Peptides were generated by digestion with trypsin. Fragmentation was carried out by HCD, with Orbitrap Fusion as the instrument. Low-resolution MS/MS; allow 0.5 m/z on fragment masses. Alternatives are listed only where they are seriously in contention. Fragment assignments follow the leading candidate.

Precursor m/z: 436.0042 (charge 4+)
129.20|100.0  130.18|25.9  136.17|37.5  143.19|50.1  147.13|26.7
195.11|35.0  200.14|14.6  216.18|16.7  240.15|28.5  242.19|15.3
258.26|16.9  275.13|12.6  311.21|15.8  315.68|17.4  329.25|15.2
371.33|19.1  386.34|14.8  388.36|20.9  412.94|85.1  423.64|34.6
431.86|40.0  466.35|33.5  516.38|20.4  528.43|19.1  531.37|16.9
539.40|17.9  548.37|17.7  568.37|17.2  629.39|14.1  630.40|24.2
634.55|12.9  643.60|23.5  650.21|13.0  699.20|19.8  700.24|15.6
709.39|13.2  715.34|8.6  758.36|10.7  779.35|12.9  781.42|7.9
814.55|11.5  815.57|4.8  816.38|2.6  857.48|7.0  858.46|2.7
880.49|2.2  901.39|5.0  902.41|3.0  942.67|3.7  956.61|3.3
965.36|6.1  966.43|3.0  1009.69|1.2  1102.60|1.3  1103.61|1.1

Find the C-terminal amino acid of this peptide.
K = lysine.

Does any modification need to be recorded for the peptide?
No, there is none to report.

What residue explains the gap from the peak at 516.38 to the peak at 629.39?
The residue matching the gap of 113.01 is leucine or isoleucine (L/I), residue mass 113.08.

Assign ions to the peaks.
147.13: y1 | 275.13: y2 | 388.36: y3 | 195.11: y3^2 | 516.38: y4 | 629.39: y5 | 814.55: y7 | 942.67: y8 | 528.43: y9^2 | 386.34: y10^3 | 643.60: y11^2 | 258.26: y2-17 | 371.33: y3-17 | 634.55: y11-18^2 | 240.15: b2-17 | 311.21: b3-17 | 781.42: b7-18 | 129.20: y1-18 or b2^2 | 431.86: precursor-18^4 | 815.57: y7 iso1

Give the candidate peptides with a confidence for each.
1) QQAQETLKNALKLQK [0.99]

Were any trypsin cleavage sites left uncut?
missed=2; after K8 and K12.

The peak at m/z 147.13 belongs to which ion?
m/z 147.13 is labelled y1, which refers to the last residue (K), charge 1+.

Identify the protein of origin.
Alkaline phosphatase, tissue-nonspecific isozyme (Alpl, P09242), residues 31 to 45; the same sequence is also encoded elsewhere (other genes: 1).

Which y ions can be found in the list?
y1, y2, y3, y4, y5, y7, y8, y9, y10 and y11.